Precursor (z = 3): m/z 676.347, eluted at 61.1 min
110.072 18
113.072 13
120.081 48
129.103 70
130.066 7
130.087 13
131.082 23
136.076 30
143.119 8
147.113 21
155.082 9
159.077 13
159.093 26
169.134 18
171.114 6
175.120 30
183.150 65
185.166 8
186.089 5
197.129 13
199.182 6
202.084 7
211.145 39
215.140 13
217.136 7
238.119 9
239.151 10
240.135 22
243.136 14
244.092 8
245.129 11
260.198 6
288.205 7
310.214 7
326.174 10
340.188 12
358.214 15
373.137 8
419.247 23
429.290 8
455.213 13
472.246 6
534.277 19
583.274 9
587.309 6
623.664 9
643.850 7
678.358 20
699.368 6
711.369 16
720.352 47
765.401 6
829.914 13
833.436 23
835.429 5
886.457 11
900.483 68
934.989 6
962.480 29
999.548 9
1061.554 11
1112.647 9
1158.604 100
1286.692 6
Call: GTPLEDQKPVEIWDMIR (99%)
Modified residues: none
Calculated monoisotopic mass: 2026.0194 Da
Share of listed intensity explained: 43%
Bond coverage: 14 of 16
Measured neutral mass: 2026.019 Da
Order not shown by the fragments: G1-T2, D6-Q7
Identified fragments: 131.08 (a2) | 159.08 (b2) | 159.09 (Imm-W) | 175.12 (y1) | 238.12 (b3-18) | 288.21 (y2) | 326.17 (internal PVE) | 340.19 (internal PLE) | 373.14 (internal EDQ) | 419.25 (y3) | 455.21 (internal PLED) | 534.28 (y4) | 583.27 (internal PLEDQ) | 623.66 (y15^3) | 643.85 (y10^2) | 699.37 (y11-17^2) | 711.37 (internal PLEDQK) | 720.35 (y5) | 765.40 (y12^2) | 829.91 (y13^2) | 833.44 (y6) | 886.46 (y14^2) | 934.99 (y15^2) | 962.48 (y7) | 1061.55 (y8) | 1158.60 (y9) | 1286.69 (y10)

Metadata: Peptides were produced with trypsin as the protease. For these spectra the fragmentation method was HCD.